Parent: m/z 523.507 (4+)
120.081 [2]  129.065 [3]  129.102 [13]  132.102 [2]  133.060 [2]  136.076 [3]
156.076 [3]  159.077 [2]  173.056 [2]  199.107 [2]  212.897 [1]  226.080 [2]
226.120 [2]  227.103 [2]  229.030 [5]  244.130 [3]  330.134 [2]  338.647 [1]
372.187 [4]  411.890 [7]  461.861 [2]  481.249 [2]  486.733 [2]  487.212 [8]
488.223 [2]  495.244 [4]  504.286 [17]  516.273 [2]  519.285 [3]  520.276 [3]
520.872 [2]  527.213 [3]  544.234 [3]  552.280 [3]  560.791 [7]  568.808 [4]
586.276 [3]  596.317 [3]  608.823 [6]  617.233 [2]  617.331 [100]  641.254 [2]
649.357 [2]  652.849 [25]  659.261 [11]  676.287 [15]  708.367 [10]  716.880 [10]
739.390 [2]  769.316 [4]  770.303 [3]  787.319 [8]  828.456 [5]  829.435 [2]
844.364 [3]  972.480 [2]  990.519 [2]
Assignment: KDQDGDQAPEYRGRTELL (confidence 0.99)
Mods: none | Chemical formula: C87H139N27O33 | Theoretical neutral mass: 2090.0029 Da | Share of listed intensity explained: 68% | Backbone bonds with an ion: 10 of 17 | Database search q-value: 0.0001 | Species: Homo sapiens | Order taken from the database: K1-D2, Y11-L17
Ions assigned: 132.102 = y1, 504.286 = y8++, 568.808 = y9++, 617.331 = y10++, 411.890 = y10+++, 652.849 = y11++, 716.880 = y12++, 244.130 = b2, 372.187 = b3, 487.212 = b4, 544.234 = b5, 659.261 = b6, 330.134 = b6++, 787.319 = b7, 608.823 = y10-NH3++, 708.367 = y12-NH3++, 226.120 = b2-H2O, 227.103 = b2-NH3, 527.213 = b5-NH3, 641.254 = b6-H2O, 769.316 = b7-H2O, 173.056 = int. DG, 136.076 = Y immonium

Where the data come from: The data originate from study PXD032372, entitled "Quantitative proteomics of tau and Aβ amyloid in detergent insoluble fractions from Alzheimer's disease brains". Source organism: Homo sapiens. Digestion enzyme: Lys-N. The mass spectrometer used was Orbitrap Eclipse, with HCD as the fragmentation method.